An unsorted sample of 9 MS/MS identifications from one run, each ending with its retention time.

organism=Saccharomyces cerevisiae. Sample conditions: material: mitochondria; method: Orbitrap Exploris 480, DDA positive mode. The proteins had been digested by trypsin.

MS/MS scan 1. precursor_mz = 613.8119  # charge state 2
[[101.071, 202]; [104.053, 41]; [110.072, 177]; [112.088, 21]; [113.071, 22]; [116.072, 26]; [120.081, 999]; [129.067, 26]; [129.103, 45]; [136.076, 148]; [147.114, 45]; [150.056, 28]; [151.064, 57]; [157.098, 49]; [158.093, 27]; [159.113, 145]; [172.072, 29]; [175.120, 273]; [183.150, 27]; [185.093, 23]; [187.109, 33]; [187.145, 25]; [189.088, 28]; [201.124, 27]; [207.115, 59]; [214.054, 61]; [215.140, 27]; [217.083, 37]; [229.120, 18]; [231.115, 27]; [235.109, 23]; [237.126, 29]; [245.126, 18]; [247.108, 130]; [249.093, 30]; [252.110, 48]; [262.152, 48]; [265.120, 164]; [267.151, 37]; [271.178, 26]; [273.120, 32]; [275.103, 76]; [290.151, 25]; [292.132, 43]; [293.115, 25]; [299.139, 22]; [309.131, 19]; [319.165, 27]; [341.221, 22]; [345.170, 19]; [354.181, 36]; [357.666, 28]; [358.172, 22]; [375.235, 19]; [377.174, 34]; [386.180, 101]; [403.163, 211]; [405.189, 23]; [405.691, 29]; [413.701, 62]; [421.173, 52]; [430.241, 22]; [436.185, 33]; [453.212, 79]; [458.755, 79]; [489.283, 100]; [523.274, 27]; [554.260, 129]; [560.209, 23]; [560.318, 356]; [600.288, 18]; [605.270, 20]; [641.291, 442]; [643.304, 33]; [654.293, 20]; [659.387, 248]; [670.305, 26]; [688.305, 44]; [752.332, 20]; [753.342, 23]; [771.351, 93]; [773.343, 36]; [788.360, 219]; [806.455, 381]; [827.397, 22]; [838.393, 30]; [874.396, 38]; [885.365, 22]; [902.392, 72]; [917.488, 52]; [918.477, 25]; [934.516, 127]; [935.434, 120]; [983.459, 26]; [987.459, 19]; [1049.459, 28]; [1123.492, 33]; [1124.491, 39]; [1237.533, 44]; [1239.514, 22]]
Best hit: EYQFVANISR, probability 0.99
Peak annotations: 120.081 is imm. F, 806.455 is y7+, 560.318 is y5+, 175.120 is y1+, 659.387 is y6+, 403.163 is b3-H2O+, 101.071 is imm. Q, 265.120 is a2+, 136.076 is imm. Y, 934.516 is y8+, 489.283 is y4+, 458.755 is y8-H2O++, 275.103 is b2-H2O+, 421.173 is b3+, 917.488 is y8-NH3+, 262.152 is y2+, 292.132 is YQ internal, 158.093 is y1-NH3+, 201.124 is IS internal, 293.115 is b2+, 112.088 is imm. R-NH3, 375.235 is y3+, 245.126 is y2-NH3+
Recorded at 42.8 min

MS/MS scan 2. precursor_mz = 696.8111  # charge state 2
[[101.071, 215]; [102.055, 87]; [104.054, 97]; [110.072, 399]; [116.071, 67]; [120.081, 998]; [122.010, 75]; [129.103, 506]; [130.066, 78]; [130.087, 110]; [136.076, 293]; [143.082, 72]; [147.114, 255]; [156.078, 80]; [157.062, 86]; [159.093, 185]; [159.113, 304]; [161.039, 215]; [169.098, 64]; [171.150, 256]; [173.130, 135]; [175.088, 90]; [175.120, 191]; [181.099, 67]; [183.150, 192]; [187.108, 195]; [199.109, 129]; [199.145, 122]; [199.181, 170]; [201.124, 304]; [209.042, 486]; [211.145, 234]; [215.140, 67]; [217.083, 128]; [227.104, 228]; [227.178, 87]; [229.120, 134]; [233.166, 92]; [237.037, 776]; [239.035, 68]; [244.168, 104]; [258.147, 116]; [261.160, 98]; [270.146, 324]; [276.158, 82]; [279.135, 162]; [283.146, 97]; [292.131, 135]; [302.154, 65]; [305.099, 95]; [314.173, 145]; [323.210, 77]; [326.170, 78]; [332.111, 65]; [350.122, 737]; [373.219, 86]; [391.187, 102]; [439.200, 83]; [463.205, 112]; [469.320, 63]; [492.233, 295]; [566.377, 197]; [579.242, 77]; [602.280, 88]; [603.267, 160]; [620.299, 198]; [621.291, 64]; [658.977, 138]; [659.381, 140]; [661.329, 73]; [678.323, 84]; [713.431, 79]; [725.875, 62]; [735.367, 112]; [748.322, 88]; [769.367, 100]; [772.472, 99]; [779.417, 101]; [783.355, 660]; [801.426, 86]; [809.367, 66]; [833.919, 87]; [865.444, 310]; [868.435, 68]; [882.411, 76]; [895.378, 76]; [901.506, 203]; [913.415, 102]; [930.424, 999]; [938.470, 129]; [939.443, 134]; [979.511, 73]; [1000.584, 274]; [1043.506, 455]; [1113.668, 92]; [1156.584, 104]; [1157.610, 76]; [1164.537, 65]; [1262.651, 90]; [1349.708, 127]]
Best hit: SC[Methylthio]LLFYQTDEK, probability 0.99
Peak annotations: 930.424 is y7+, 120.081 is imm. F, 237.037 is b2+, 350.122 is b3+, 783.355 is y6+, 129.103 is y1-H2O+, 209.042 is a2+, 1043.506 is y8+, 492.233 is y4+, 136.076 is imm. Y, 147.114 is y1+, 101.071 is imm. Q, 620.299 is y5+, 199.181 is LL-CO internal, 603.267 is y5-NH3+, 292.131 is YQ internal, 217.083 is TD internal, 258.147 is y2-H2O+, 463.205 is b4+, 130.087 is y1-NH3+, 1156.584 is y9+, 391.187 is y3+, 261.160 is LF internal, 233.166 is LF-CO internal, 602.280 is y5-H2O+, 102.055 is imm. E, 227.178 is LL internal, 439.200 is FYQ internal, 276.158 is y2+, 332.111 is b3-H2O+
Recorded at 64.0 min

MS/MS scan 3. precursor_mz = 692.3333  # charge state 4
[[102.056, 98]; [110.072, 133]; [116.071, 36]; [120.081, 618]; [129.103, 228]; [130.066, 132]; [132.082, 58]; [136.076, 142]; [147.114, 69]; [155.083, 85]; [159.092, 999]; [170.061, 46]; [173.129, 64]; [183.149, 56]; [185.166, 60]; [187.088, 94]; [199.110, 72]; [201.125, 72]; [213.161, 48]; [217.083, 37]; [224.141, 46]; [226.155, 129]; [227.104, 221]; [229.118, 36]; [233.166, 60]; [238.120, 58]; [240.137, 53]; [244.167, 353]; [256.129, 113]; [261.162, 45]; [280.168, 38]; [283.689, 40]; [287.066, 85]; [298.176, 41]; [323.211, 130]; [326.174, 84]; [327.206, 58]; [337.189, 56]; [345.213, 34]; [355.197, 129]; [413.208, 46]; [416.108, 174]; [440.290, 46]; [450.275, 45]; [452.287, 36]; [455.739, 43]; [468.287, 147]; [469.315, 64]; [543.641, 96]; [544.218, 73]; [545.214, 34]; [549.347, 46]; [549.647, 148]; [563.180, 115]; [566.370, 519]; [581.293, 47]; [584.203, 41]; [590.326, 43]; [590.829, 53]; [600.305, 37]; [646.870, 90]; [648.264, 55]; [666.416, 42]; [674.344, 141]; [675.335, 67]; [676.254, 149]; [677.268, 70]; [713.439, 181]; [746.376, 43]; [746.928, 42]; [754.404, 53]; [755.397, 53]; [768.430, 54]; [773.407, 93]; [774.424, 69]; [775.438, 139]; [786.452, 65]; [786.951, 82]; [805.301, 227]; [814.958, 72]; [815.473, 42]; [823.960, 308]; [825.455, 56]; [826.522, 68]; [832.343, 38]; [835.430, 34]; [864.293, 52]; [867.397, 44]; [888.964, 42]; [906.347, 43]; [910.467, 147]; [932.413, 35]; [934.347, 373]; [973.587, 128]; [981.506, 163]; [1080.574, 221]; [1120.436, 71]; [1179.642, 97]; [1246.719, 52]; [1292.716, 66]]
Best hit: C[Methylthio]HEFLEEWPGTVLVVAHVAEETPK, probability 0.90
Peak annotations: 159.092 is imm. W, 120.081 is imm. F, 934.347 is b7+, 244.167 is y2+, 823.960 is y16++, 129.103 is y1-H2O+, 805.301 is b6+, 1080.574 is y10+, 416.108 is b3+, 981.506 is y9+, 676.254 is b5+, 549.647 is y16+++, 468.287 is PGTVL internal, 910.467 is y8+, 674.344 is y6+, 775.438 is y15++, 110.072 is imm. H, 355.197 is PGTV internal, 226.155 is y2-H2O+, 563.180 is b4+, 256.129 is PGT internal, 102.056 is imm. E, 1179.642 is y11+, 773.407 is y7+, 646.870 is y12++, 155.083 is PG internal, 287.066 is b2+, 199.110 is TP internal, 814.958 is y16-H2O++, 201.125 is TV internal, 1120.436 is b8+, 147.114 is y1+, 1292.716 is y12+, 173.129 is TV-CO internal, 185.166 is VL-CO internal, 233.166 is FL-CO internal, 327.206 is y3-H2O+, 238.120 is PGT-H2O internal, 648.264 is a5+, 590.829 is y11++ M+1, 755.397 is y7-H2O+, 213.161 is VL internal, 261.162 is FL internal, 590.326 is y11++, 906.347 is a7+, 455.739 is y8++, 746.928 is y14++, 229.118 is y4-NH3++, 345.213 is y3+
Recorded at 84.9 min

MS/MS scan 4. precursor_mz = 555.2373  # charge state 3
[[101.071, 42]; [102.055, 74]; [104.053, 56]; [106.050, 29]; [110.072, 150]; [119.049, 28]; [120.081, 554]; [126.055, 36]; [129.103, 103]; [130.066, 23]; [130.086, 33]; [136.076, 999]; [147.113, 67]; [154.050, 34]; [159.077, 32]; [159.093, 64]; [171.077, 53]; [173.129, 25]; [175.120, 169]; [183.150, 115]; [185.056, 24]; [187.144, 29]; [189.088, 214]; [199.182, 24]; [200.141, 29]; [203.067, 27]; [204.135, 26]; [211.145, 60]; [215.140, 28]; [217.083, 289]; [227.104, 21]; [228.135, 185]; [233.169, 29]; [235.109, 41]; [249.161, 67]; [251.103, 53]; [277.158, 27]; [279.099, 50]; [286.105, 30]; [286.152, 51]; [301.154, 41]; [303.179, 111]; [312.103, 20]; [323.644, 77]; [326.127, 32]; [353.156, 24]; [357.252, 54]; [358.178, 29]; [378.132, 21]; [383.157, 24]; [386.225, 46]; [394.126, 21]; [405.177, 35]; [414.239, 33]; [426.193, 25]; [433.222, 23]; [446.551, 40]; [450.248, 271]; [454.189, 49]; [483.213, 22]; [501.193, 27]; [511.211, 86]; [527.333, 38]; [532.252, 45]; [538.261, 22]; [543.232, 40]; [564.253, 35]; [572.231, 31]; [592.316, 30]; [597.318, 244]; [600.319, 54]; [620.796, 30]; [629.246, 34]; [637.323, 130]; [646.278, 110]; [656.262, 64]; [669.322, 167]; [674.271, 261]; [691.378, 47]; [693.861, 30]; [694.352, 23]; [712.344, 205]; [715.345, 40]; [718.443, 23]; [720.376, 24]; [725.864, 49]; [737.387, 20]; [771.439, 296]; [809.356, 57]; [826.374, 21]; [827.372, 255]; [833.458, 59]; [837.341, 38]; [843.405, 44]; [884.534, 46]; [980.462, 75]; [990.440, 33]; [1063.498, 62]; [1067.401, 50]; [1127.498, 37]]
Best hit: MGHGAGYYDDFFQR, probability 0.99
Peak annotations: 136.076 is imm. Y, 120.081 is imm. F, 450.248 is y3+, 674.271 is b7+, 827.372 is y6+, 597.318 is y4+, 712.344 is y5+, 175.120 is y1+, 110.072 is imm. H, 303.179 is y2+, 646.278 is a7+, 511.211 is b6+, 656.262 is b7-H2O+, 809.356 is y6-H2O+, 104.053 is imm. M, 251.103 is YD-CO internal, 286.152 is y2-NH3+, 1067.401 is b10+, 279.099 is YD internal, 454.189 is b5+, 101.071 is imm. Q, 837.341 is b8+, 990.440 is y7+, 326.127 is b3+, 426.193 is a5+, 433.222 is y3-NH3+, 483.213 is a6+, 394.126 is YDD internal, 378.132 is DDF internal
Recorded at 45.9 min

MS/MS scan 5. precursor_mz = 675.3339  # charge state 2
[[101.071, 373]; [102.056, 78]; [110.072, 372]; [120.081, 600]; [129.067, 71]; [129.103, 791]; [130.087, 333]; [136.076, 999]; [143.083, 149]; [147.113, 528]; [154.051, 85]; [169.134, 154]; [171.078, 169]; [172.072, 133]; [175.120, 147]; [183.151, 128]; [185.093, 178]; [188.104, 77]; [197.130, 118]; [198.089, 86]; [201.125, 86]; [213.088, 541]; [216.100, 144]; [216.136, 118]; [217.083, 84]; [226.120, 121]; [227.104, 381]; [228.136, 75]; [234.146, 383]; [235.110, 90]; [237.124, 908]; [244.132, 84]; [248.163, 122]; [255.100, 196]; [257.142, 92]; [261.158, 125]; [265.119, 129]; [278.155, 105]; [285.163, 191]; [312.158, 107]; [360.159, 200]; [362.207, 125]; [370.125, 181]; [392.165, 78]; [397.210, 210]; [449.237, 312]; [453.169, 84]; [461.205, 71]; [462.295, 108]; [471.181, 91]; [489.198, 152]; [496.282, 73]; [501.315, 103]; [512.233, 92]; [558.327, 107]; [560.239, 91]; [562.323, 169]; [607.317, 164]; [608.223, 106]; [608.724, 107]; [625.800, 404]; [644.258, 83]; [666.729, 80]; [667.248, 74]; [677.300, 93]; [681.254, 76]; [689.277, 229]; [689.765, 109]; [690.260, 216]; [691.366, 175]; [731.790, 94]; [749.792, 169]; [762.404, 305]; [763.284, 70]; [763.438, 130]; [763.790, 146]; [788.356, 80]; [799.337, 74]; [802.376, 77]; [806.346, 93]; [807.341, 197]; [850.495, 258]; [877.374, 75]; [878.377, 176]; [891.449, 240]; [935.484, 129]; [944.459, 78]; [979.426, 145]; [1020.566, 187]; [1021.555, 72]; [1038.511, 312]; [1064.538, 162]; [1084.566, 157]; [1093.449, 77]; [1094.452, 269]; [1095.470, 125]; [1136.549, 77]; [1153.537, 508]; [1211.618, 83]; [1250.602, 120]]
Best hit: VPDFEAEISTNK, probability 0.99
Peak annotations: 129.103 is y1-H2O+, 120.081 is imm. F, 147.113 is y1+, 1153.537 is y10+, 625.800 is y11++, 130.087 is y1-NH3+, 1038.511 is y9+, 449.237 is y4+, 762.404 is y7+, 891.449 is y8+, 689.277 is PDFEAE internal, 360.159 is PDF internal, 691.366 is y6+, 562.323 is y5+, 169.134 is a2+, 489.198 is PDFE internal, 261.158 is y2+, 362.207 is y3+, 1250.602 is y11+, 197.130 is b2+, 312.158 is b3+, 560.239 is PDFEA internal, 244.132 is y2-NH3+, 788.356 is b7+, 102.056 is imm. E
Recorded at 43.0 min

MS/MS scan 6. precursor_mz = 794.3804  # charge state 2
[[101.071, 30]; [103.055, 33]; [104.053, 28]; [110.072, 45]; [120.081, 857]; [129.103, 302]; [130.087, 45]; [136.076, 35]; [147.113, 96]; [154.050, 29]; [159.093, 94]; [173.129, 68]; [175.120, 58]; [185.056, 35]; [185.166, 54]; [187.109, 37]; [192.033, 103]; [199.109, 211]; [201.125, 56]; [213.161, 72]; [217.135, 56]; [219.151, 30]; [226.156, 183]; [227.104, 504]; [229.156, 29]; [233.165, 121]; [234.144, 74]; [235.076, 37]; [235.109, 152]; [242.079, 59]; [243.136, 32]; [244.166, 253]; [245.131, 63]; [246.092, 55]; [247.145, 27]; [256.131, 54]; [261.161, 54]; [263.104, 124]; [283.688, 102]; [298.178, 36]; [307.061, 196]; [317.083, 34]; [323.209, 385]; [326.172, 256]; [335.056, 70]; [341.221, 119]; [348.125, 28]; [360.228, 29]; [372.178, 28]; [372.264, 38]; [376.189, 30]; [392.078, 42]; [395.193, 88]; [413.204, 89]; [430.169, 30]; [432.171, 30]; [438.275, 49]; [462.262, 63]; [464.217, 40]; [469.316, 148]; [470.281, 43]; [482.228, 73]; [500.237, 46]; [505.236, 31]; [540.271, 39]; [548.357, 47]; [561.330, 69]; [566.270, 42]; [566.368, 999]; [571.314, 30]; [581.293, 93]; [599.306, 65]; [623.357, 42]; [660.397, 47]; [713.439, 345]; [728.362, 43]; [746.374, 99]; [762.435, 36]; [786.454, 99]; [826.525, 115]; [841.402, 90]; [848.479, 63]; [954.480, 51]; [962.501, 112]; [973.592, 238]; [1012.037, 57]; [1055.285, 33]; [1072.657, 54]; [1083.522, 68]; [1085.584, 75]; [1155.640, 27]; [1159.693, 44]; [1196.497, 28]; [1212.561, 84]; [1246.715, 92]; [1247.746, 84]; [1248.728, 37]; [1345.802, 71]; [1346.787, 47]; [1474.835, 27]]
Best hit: DFLEEISDVTYEK, probability 0.90
Peak annotations: 120.081 is imm. F, 129.103 is y1-H2O+, 235.109 is a2+, 263.104 is b2+, 147.113 is y1+, 841.402 is y7+, 1212.561 is y10+, 1083.522 is y9+, 954.480 is y8+, 130.087 is y1-NH3+, 728.362 is y12-NH3++, 540.271 is y4+, 136.076 is imm. Y, 505.236 is b4+, 376.189 is b3+
Recorded at 77.7 min

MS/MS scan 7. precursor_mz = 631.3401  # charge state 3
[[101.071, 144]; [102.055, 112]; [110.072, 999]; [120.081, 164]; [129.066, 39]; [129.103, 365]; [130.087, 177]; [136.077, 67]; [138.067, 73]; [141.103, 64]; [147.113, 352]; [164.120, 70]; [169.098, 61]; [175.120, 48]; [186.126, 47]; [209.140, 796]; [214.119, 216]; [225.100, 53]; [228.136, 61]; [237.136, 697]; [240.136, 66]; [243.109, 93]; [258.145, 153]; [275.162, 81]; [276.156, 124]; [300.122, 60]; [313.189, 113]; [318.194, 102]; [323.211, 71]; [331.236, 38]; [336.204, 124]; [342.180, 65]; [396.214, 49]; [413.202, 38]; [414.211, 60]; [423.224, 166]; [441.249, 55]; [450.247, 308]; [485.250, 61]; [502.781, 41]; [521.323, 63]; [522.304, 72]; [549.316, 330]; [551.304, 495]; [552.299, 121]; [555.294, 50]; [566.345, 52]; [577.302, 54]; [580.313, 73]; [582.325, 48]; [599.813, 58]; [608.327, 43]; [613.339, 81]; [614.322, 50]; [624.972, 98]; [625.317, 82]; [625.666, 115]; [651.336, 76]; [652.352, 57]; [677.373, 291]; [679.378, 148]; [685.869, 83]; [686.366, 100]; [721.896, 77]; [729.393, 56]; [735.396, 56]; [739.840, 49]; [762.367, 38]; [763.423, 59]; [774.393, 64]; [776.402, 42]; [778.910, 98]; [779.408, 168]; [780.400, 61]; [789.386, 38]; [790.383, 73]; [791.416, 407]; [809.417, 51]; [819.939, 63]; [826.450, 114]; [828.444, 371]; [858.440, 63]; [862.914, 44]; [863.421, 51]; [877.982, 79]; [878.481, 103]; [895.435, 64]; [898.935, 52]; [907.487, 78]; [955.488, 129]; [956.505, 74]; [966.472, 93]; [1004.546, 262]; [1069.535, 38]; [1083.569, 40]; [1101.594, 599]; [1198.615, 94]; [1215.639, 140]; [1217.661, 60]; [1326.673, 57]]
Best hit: HVVNVQNPPKQEVFEK, probability 0.99
Peak annotations: 110.072 is imm. H, 209.140 is a2+, 237.136 is b2+, 1101.594 is y9+, 551.304 is y9++, 791.416 is b7+, 828.444 is y14++, 129.103 is y1-H2O+, 147.113 is y1+, 549.316 is b5+, 450.247 is b4+, 677.373 is b6+, 1004.546 is y8+, 214.119 is VN internal, 130.087 is y1-NH3+, 779.408 is y6+, 423.224 is y3+, 120.081 is imm. F, 258.145 is y2-H2O+, 679.378 is PPKQEV internal, 101.071 is imm. Q, 1215.639 is y10+, 276.156 is y2+, 336.204 is b3+, 625.666 is parent-NH3+++, 313.189 is VVN internal, 102.055 is imm. E, 878.481 is y15++ M+1, 318.194 is b3-H2O+, 686.366 is b12++ M+1, 778.910 is y13++, 1198.615 is y10-NH3+, 243.109 is QN internal, 685.869 is b12++, 275.162 is b5++, 877.982 is y15++, 907.487 is y7+, 721.896 is y12++, 651.336 is y5+, 580.313 is PPKQE internal, 323.211 is PPK internal, 342.180 is NVQ internal, 774.393 is b7-NH3+, 819.939 is y14-NH3++, 521.323 is a5+, 228.136 is VQ internal, 763.423 is a7+, 599.813 is y10-NH3++, 1326.673 is y11-NH3+, 735.396 is b13++, 729.393 is PKQEVF internal, 441.249 is VNVQ internal, 396.214 is b7++, 582.325 is PKQEV internal, 186.126 is VN-CO internal, 608.327 is y10++, 502.781 is y8++, 762.367 is y6-NH3+
Recorded at 19.1 min

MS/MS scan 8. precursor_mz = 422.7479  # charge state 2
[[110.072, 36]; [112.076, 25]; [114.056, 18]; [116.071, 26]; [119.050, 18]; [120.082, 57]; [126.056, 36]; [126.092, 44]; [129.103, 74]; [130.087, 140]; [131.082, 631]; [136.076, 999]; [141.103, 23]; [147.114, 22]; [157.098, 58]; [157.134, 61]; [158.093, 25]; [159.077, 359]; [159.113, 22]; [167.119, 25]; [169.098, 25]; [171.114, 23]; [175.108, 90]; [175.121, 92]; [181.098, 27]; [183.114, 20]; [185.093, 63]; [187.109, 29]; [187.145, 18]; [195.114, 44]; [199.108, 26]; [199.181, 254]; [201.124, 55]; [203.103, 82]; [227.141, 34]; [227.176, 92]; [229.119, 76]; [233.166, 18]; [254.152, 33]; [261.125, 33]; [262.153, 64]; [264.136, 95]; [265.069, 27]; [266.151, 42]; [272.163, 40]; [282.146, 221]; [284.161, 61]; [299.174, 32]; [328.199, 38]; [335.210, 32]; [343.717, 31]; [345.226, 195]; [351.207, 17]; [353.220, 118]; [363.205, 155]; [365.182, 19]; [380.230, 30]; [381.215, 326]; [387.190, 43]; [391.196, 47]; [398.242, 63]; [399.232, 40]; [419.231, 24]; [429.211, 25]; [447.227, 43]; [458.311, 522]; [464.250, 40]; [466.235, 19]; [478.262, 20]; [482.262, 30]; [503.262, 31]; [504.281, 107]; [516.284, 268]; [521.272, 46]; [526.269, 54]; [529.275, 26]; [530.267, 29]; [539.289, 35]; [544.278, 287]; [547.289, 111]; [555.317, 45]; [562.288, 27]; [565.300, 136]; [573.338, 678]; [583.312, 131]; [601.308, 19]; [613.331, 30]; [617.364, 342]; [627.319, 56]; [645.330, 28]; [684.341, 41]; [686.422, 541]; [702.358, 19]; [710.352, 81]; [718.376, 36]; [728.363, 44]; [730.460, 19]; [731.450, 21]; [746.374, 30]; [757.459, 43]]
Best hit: SALDIGIR, probability 0.99
Peak annotations: 573.338 is y5+, 131.082 is a2+, 686.422 is y6+, 458.311 is y4+, 159.077 is b2+, 345.226 is y3+, 175.121 is y1+, 387.190 is b4+, 757.459 is y7+, 272.163 is b3+, 328.199 is y3-NH3+, 539.289 is b6-H2O+, 254.152 is b3-H2O+, 343.717 is y6++, 482.262 is b5-H2O+, 158.093 is y1-NH3+
Recorded at 38.8 min

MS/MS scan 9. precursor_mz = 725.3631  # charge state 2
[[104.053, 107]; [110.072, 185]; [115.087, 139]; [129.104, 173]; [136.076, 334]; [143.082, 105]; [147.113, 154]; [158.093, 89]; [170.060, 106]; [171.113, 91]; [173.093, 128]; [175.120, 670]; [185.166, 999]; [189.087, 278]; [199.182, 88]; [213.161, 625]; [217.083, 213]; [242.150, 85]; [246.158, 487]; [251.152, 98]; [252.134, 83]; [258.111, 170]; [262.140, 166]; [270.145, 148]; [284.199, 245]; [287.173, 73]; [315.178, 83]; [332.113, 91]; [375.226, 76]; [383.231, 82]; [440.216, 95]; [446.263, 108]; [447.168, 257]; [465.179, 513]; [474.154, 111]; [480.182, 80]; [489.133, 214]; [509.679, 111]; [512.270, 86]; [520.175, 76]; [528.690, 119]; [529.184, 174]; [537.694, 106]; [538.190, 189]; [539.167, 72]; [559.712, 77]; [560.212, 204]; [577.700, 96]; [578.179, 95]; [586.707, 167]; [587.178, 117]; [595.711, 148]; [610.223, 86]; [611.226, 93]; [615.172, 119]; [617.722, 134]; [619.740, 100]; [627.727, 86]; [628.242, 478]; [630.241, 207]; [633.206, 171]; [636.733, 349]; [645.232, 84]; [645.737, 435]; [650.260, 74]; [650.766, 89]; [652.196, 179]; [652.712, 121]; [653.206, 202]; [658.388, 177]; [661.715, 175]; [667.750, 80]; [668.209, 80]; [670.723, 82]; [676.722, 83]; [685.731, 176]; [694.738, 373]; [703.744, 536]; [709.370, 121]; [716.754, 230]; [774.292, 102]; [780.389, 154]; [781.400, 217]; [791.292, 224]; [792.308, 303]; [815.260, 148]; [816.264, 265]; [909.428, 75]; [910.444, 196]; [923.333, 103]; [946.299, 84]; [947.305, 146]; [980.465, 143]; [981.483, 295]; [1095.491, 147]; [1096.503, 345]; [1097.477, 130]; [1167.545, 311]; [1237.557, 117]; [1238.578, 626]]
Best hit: LVAADAEGNYAIDK, probability 0.99
Peak annotations: 185.166 is a2+, 213.161 is b2+, 136.076 is imm. Y, 284.199 is b3+, 129.104 is y1-H2O+, 262.140 is y2+, 147.113 is y1+, 780.389 is y7+, 1095.491 is y10+, 980.465 is y9+, 1237.557 is y12+, 446.263 is y4+, 375.226 is y3+, 909.428 is y8+
Recorded at 29.7 min